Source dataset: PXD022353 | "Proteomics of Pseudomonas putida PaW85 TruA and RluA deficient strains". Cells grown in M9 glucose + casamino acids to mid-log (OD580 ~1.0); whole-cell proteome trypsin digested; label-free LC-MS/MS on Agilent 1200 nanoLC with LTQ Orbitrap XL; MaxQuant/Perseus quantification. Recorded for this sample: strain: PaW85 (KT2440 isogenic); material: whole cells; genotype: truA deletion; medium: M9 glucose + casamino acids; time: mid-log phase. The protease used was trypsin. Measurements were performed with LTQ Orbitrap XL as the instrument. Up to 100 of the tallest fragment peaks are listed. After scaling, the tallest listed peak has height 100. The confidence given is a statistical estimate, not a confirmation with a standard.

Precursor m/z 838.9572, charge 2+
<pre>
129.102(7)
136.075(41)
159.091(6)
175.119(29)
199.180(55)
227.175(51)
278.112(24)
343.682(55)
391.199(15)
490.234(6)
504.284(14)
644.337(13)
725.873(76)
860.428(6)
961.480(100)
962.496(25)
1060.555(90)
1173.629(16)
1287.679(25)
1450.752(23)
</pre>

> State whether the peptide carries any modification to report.
Modifications to report: none.

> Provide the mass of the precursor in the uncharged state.
1675.900 Da. Working: subtract the proton mass 1.00728 from the m/z, then multiply by 2.

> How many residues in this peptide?
13 residues in total.

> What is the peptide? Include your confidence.
LLYNLVTQNKWER [99%]

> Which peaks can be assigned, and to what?
961.48 -> y7+ | 1060.56 -> y8+ | 725.87 -> y11++ | 199.18 -> a2+ | 227.18 -> b2+ | 136.08 -> Y immonium | 175.12 -> y1+ | 1287.68 -> y10+ | 278.11 -> internal YN | 1450.75 -> y11+ | 1173.63 -> y9+ | 391.20 -> internal LYN | 504.28 -> b4+ | 644.34 -> y10++ | 860.43 -> y6+ | 159.09 -> W immonium | 490.23 -> y3+

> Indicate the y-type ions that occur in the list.
y1, y3, y6, y7, y8, y9, y10 and y11.

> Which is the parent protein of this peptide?
ATP-dependent RNA helicase RhlB (rhlB, Q88NB7), residues 247 to 259.

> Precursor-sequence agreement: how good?
Using the theoretical m/z of 838.9596, one obtains an error of -2.8 ppm.

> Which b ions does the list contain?
b2 and b4.